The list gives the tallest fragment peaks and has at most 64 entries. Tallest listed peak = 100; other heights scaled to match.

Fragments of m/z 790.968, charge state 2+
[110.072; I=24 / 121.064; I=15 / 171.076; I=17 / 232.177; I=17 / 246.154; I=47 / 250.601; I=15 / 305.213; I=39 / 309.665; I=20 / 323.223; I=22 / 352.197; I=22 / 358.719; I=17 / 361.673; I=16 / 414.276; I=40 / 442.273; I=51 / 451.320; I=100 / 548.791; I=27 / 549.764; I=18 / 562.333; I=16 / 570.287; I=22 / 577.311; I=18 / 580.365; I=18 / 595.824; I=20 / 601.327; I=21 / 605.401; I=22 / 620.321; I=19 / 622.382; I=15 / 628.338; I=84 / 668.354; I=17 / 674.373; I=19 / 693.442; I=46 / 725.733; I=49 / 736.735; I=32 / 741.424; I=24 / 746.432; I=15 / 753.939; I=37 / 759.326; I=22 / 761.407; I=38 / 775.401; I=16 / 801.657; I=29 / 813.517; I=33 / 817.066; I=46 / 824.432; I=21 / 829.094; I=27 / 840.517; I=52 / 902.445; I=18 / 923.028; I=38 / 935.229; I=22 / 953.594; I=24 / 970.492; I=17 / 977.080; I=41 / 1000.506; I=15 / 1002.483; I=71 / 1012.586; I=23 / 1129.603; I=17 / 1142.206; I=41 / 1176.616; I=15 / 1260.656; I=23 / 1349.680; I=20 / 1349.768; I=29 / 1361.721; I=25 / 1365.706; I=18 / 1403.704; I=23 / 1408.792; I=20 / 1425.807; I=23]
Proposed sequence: (tmtpro)-HADIFLEK(tmtpro)
Assignment confidence: firm, 99%
Formula: C61[13C]14H119N13[15N]4O19
Matched intensity: 28%
Bond coverage: 6 of 7
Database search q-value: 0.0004
From protein: Inositol 1,4,5-trisphosphate-gated calcium channel ITPR2 (ITPR2, Q14571)
Residues: 1470-1477
Order not shown by the fragments: A2-D3
Matched peaks: 451.32: y1 | 580.37: y2 | 693.44: y3 | 840.52: y4 | 953.59: y5 | 442.27: b1 | 628.34: b3 | 741.42: b4 | 414.28: a1 | 110.07: imm. H | 305.21: tag ion

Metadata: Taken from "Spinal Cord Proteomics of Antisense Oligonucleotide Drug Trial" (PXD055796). Organism of origin: Homo sapiens. Sample conditions: run type: fraction series; material: spinal cord tissue; extract: high-pH reversed-phase peptide fraction; fraction: 86. Proteins were proteolysed with trypsin. Mass spectrometer Orbitrap Astral, fragmentation HCD.